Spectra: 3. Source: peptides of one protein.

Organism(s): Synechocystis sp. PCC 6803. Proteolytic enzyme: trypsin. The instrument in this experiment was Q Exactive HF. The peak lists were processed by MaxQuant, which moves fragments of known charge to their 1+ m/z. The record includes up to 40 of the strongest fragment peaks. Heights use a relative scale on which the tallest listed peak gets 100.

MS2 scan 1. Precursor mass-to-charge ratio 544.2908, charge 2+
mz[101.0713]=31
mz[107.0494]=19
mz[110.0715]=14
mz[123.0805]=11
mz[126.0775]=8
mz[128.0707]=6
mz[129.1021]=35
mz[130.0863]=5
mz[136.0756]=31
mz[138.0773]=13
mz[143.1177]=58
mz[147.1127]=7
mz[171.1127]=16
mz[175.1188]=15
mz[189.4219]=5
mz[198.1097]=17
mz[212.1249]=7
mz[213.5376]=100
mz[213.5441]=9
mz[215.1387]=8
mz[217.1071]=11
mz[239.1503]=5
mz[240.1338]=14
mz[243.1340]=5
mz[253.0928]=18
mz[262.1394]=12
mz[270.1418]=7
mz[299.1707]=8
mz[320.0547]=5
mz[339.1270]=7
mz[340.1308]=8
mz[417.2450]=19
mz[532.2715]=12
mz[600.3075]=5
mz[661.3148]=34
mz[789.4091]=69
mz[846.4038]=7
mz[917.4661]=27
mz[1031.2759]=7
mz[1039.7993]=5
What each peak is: 175.1188 is y1 +R; 417.2450 is y3 +IE; 532.2715 is y4 +D; 661.3148 is y5 +E; 789.4091 is y6 +K; 917.4661 is y7 +Q; 171.1127 is b2 +GI; 299.1707 is b3 +Q; 270.1418 is b5-NH3²⁺; 143.1177 is a2; 101.0713 is Q immonium
Putative peptide: GIQKEDIER 99%

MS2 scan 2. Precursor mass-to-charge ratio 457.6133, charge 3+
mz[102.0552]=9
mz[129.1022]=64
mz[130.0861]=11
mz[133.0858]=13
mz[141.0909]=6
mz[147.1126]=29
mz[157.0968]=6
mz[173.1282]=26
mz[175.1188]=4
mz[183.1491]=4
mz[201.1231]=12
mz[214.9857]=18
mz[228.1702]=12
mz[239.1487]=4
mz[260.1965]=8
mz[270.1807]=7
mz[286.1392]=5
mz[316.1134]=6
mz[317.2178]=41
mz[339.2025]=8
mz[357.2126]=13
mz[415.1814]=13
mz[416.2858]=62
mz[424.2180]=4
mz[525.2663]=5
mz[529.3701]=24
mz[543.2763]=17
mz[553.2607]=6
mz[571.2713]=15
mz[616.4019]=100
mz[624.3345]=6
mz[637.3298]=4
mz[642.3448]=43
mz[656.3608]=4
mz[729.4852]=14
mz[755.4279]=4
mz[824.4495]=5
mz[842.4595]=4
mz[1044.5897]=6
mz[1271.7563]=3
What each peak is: 147.1126 is y1 +K; 260.1965 is y2 +I; 317.2178 is y3 +G; 416.2858 is y4 +V; 529.3701 is y5 +I; 616.4019 is y6 +S; 729.4852 is y7 +I; 1044.5897 is y10 +GEE; 1271.7563 is y12 +KV; 228.1702 is b2 +VK; 642.3448 is b6; 755.4279 is b7 +I; 842.4595 is b8 +S; 129.1022 is y1-H2O; 130.0861 is y1-NH3; 624.3345 is b6-H2O; 824.4495 is b8-H2O; 157.0968 is int VG; 173.1282 is int IS-CO; 201.1231 is int IS; 270.1807 is int IVG; 286.1392 is int VGE; 316.1134 is int GEE; 357.2126 is int SIVG; 415.1814 is int VGEE; 102.0552 is E immonium
Putative peptide: VKVGEEISIVGIK 99%

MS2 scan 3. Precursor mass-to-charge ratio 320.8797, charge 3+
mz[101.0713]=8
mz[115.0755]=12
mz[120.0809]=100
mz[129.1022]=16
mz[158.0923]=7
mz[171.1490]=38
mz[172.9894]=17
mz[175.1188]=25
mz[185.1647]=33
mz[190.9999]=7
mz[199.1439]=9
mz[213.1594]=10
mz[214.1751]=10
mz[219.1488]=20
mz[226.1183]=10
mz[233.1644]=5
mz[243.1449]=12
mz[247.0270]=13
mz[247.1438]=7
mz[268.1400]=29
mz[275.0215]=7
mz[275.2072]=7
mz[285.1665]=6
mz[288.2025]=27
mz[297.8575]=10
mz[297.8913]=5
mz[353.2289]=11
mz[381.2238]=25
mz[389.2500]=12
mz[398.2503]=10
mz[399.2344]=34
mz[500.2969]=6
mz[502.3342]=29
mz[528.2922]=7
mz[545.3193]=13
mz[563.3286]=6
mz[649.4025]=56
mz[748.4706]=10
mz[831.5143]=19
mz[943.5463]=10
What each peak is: 275.2072 is y2 +KK; 389.2500 is y3 +N; 502.3342 is y4 +L; 649.4025 is y5 +F; 748.4706 is y6 +V; 213.1594 is b2 +LV; 129.1022 is y1-H2O; 185.1647 is a2; 120.0809 is F immonium
Putative peptide: LVVFLNKK 99%

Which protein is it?
Elongation factor Tu (tuf, P74227).

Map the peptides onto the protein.
LVVFLNKK (131-138), VKVGEEISIVGIK (237-249), GIQKEDIER (281-289).

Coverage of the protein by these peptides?
The protein has 399 residues and they cover 30 of them (8%).